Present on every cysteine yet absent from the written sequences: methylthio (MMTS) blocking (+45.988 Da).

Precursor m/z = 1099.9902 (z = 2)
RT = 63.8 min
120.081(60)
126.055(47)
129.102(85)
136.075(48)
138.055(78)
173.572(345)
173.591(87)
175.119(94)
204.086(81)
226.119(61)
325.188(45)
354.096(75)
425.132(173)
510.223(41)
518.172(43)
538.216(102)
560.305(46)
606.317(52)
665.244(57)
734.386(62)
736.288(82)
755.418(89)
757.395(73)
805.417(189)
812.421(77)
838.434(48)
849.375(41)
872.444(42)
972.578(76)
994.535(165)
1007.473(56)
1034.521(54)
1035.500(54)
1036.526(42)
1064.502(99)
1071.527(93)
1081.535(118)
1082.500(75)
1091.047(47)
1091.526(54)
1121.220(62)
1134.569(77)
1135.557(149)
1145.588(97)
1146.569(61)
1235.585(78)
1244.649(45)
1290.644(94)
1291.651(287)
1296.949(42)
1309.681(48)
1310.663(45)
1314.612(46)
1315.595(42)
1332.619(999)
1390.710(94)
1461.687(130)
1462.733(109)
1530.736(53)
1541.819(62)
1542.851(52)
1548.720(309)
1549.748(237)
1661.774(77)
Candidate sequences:
#1 IGCFALSEPGNGSDAGAASTTAR, good, 90%
Modified residues: only the fixed ones
Chemical formula: C89H143N27O34S2
Monoisotopic mass: 2197.9732 Da
Precursor mass error: -3.3 ppm
Intensity explained: 35%
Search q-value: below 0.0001
Measured neutral mass: 2197.966 Da
Order not fixed by the main ion series: I1-A5, L6-E8, G10-N11, S13-D14, G16-A17, A18-A22
What each peak is:
1332.619,y15+
805.417,y9+
425.132,internal GCFA
538.216,b5+
1064.502,y12+
175.119,y1+
1235.585,y14+
1661.774,y18+
354.096,internal GCF
734.386,y8+
120.081,imm(F)
1007.473,y11+
606.317,y6+
1314.612,y15-H2O+
1315.595,y15-NH3+
849.375,b8-H2O+
510.223,a5+

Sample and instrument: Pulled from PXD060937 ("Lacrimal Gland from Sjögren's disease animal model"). Species of origin: Mus musculus. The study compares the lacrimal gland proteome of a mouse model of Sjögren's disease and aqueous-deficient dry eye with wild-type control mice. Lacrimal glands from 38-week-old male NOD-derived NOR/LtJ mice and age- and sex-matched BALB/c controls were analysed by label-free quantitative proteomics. Lacrimal glands lysed in 8 M urea buffer, sonicated; 200 µg protein digested with trypsin/Lys-C on S-Trap; nanoLC (C18, 120 min gradient) on Orbitrap Fusion, DDA top-20 HCD, label-free quantitation. Sample conditions: material: lacrimal gland; strain: BALB/c; health: healthy control; time: 38 weeks of age; extract: urea lysate, S-Trap tryptic digest. The proteins had been digested by trypsin. The mass spectrometer used was Orbitrap Fusion ETD, with HCD as the fragmentation method.